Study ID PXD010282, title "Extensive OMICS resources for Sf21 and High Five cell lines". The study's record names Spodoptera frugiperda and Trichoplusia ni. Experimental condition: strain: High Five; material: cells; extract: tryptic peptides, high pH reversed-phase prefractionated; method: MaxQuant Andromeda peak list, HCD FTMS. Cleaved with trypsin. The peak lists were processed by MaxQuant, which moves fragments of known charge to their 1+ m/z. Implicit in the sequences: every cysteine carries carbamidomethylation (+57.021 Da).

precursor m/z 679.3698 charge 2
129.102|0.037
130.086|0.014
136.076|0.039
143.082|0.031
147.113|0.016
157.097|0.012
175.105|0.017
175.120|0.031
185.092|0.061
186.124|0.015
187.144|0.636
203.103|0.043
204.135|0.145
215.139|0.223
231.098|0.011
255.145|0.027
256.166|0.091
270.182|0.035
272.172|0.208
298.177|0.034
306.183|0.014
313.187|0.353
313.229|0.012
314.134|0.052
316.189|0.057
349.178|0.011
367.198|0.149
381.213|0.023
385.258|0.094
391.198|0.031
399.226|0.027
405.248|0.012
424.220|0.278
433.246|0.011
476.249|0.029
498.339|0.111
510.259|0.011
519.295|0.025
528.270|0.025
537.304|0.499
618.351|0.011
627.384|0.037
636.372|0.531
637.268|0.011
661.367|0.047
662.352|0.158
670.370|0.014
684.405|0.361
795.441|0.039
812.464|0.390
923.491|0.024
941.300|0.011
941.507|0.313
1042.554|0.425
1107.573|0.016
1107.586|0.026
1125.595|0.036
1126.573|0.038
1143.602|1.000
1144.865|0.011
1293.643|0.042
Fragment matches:
- 1143.602: y10
- 187.144: a2
- 1042.554: y9
- 812.464: y7
- 684.405: y6
- 941.507: y8
- 215.139: b2
- 272.172: y2
- 498.339: y4
- 385.258: y3
- 185.092: internal-TT-H2O
- 316.189: b3
- 203.103: internal-TT
- 795.441: y7-NH3
- 1126.573: y10-NH3
- 627.384: y5
- 1125.595: y10-H2O
- 298.177: b3-H2O
- 175.120: y1
- 399.226: b4-H2O
- 255.145: y2-NH3
- 528.270: b5-H2O
- 923.491: y8-H2O
- 670.370: precursor-H2O++
- 231.098: internal-TE
Shortlist:
1) TITTEQGELLPR	very strong
PTMs: none
Chemical formula: C58H100N16O21
Mass error: +0.1 ppm
Matched intensity: 60%
Bonds covered: 10 of 11
Protein match: Protein lap4 isoform X1 (LOC113496801, A0A7E5VUW9)
Taxon: Trichoplusia ni
Neutral mass: 1356.725 Da